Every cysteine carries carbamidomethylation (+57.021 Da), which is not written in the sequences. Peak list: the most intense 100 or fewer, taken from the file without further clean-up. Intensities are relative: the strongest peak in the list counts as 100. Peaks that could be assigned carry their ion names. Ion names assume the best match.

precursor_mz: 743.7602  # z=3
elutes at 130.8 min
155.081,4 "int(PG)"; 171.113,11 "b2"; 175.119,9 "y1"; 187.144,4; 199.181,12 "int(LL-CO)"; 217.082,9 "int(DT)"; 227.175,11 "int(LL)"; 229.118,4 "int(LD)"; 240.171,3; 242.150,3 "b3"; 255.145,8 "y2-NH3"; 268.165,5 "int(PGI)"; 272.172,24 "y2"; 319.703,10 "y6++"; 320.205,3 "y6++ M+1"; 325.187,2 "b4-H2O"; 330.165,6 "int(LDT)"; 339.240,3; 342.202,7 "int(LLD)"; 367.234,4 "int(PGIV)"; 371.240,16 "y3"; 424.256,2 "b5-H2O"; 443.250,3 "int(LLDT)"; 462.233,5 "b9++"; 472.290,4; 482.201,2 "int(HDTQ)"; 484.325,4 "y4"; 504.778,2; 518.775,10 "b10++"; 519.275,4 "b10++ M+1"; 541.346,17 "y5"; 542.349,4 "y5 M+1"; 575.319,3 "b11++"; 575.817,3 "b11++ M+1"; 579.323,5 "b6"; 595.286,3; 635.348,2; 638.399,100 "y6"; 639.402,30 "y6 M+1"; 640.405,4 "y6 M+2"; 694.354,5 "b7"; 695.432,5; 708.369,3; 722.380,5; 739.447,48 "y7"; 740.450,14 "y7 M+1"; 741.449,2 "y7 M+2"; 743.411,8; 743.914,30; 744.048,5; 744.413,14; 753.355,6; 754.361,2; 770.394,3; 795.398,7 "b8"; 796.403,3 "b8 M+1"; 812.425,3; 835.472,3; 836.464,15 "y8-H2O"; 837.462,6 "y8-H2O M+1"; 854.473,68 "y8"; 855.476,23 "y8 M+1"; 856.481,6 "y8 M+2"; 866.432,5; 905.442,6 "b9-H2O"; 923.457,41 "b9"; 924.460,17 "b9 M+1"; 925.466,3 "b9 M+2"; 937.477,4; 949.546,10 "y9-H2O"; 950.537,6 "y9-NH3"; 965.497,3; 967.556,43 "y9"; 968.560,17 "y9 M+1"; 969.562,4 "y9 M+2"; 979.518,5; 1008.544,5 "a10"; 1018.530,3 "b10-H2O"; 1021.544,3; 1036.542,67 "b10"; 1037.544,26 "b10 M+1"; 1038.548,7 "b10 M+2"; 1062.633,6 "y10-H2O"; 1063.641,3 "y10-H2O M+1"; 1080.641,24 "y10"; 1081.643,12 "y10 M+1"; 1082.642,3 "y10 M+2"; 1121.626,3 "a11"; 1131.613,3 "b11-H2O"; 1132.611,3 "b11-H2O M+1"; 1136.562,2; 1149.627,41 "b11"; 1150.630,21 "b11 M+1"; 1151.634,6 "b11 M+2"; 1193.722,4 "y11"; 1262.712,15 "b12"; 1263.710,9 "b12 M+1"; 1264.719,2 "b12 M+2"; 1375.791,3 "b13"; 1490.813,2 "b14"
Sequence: AVATVHDTQLLLLDTPGIVPR
Posterior probability: 0.99
PTMs: none
Formula: C100H169N27O30
Precursor error: +2.6 ppm
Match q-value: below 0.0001
From protein: G domain-containing protein (LtaPh_2504800, A0A640KJA2)
Precursor neutral mass: 2228.259 Da
Order not shown by the fragments: A1-V2, T4-H6

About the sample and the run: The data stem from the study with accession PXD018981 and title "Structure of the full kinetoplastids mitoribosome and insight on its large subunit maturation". Species in the dataset: Leishmania tarentolae and Trypanosoma cruzi cruzi. Proteins were digested with trypsin. MS/MS on Q Exactive, fragmentation by HCD.